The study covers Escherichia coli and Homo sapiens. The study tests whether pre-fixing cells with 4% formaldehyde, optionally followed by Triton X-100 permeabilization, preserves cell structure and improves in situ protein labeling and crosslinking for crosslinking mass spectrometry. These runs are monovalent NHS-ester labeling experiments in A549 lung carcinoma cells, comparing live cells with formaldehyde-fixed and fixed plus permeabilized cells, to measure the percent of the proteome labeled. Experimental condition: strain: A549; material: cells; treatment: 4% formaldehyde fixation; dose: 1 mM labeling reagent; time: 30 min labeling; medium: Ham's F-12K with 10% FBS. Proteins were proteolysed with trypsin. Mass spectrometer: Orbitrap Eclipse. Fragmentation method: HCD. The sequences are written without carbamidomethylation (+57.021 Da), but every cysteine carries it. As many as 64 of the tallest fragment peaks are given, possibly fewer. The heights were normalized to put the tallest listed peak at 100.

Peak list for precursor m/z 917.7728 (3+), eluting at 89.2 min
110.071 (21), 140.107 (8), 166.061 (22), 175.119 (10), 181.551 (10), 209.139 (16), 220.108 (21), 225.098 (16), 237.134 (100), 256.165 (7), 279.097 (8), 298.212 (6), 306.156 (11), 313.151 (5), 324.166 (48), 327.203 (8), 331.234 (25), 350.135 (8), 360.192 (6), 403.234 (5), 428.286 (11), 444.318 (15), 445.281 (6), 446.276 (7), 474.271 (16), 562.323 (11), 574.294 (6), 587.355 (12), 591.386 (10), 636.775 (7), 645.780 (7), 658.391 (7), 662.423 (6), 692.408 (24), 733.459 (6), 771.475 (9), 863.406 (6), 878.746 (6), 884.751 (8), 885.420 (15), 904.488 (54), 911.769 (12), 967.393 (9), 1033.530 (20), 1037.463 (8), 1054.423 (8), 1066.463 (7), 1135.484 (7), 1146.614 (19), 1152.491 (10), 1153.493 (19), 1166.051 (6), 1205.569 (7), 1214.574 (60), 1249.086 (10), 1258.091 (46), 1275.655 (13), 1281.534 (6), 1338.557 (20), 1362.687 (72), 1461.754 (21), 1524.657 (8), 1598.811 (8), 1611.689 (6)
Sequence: VHSPSGAVEECHVSELEPDK(+56.03)YAVR
Conf.: 85%
Mods: propionylation on K20
Molecular formula: C118H183N33O41S
Precursor error: -0.2 ppm
Share of listed intensity explained: 64%
Bonds covered: 13 of 23
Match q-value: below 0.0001
Organism: Homo sapiens
Precursor neutral mass: 2750.297 Da
Order taken from the database: S5-C11, P18-D19, K20-V23
Interpreted peaks:
110.071	immonium H
175.119	y1
209.139	a2
225.098	internal-HS
237.134	b2
306.156	b3-H2O
313.151	internal-PSGA
324.166	b3
636.775	b12-H2O²⁺
645.780	b12²⁺
692.408	y5
884.751	y23³⁺
904.488	y7
911.769	prec-H2O³⁺
1033.530	y8
1135.484	b11-H2O
1146.614	y9
1153.493	b11
1166.051	y20²⁺
1205.569	y21-H2O²⁺
1214.574	y21²⁺
1249.086	y22-H2O²⁺
1258.091	y22²⁺
1275.655	y10
1362.687	y11
1461.754	y12
1598.811	y13